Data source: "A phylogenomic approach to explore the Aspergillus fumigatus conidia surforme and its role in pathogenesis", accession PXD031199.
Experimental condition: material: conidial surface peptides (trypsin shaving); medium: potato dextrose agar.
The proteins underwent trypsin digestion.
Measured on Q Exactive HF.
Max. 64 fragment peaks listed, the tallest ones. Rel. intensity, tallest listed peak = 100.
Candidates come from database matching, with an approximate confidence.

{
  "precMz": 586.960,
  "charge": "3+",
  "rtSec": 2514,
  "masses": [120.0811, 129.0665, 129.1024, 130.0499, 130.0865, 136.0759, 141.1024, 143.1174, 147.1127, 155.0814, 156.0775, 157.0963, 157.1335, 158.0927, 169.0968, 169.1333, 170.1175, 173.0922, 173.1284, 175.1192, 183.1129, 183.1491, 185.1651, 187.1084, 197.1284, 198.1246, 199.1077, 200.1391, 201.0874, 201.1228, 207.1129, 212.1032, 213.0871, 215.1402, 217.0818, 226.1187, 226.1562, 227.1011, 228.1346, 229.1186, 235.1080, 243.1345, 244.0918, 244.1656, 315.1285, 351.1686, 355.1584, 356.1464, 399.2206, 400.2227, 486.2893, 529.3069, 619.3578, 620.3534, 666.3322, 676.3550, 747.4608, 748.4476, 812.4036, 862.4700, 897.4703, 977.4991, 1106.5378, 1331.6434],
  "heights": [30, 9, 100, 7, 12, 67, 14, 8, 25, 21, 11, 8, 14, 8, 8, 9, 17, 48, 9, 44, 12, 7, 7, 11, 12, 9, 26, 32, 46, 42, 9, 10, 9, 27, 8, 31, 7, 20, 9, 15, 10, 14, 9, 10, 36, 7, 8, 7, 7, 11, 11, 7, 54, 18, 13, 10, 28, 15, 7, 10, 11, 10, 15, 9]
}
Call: AENIPQEDDKPFTVR (high)
PTMs: none
Monoisotopic mass: 1757.8584 Da
Termini: one end was not made by the enzyme
Fragment matches: 120.0811 immonium F, 158.0927 y1-17, 173.0922 a2, 175.1192 y1, 201.0874 b2, 315.1285 b3, 355.1584 int(PQE), 619.3578 y5, 666.3322 y11(2+), 747.4608 y6, 862.4700 y7, 977.4991 y8, 1106.5378 y9, 1331.6434 y11